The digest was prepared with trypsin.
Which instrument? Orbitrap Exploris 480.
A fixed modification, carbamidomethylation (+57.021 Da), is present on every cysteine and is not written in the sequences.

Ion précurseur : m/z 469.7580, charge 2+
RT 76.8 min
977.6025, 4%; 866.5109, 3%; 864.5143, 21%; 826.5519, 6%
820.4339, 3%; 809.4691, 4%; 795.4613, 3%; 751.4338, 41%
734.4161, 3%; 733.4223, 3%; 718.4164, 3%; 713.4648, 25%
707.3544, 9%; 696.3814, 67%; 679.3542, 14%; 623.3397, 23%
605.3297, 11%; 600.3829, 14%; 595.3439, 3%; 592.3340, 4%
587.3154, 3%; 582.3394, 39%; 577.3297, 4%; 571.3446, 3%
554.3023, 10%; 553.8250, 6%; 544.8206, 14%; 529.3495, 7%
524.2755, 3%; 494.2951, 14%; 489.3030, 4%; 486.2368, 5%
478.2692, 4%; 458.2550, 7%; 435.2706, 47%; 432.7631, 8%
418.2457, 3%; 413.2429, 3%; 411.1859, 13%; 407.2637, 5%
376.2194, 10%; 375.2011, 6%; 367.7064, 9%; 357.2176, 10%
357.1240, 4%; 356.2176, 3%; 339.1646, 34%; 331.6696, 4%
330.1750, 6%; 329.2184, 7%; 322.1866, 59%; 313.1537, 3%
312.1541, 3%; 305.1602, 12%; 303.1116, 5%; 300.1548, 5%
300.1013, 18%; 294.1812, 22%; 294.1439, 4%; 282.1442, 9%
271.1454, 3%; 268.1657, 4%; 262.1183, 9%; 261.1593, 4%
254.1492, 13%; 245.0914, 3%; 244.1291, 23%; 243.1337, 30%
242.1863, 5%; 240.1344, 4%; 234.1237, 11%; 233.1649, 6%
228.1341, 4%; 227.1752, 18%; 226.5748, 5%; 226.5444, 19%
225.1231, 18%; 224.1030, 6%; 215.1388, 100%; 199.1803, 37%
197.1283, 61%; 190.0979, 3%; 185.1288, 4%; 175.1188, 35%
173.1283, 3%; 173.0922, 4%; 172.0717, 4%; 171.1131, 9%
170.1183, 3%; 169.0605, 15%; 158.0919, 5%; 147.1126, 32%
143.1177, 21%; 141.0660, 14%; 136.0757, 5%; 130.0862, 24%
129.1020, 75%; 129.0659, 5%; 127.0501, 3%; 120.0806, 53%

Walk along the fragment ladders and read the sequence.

The precursor m/z of 469.7580 at charge 2+ translates to a neutral mass of 937.501 Da.

Starting from water plus a proton (19.018), the y series reads from the C-terminus:
y1 175.1188: +156.1010 = R
y2 322.1866: +147.0678 = F
y3 435.2706: +113.0840 = L/I
y4 582.3394: +147.0688 = F
y5 696.3814: +114.0420 = N
y6 809.4691: +113.0877 = L/I
Difference between MH+ and the last y ion: 129.04 = E

The peptide that matches is ELNFIFR, with a calculated mass of 937.502 Da. Note that the steps do not separate L from I.

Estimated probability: 0.99
Assigned peaks: [(120.0806, "immonium F"), (158.0919, "y(1)-NH3"), (175.1188, "y(1)"), (215.1388, "a(2)"), (225.1231, "b(2)-H2O"), (243.1337, "b(2)"), (305.1602, "y(2)-NH3"), (322.1866, "y(2)"), (339.1646, "b(3)-H2O"), (375.2011, "internal LNF"), (418.2457, "y(3)-NH3"), (435.2706, "y(3)"), (486.2368, "b(4)-H2O"), (582.3394, "y(4)"), (679.3542, "y(5)-NH3"), (696.3814, "y(5)"), (809.4691, "y(6)")]
Another precursor seems to contribute: EGLEIIKESLFK (3+), giving y(1) 147.1126, y(2) 294.1812, b(3) 300.1548, y(3) 407.2637, y(4) 494.2951, y(5) 623.3397, y(6) 751.4338, y(7) 864.5143, y(8) 977.6025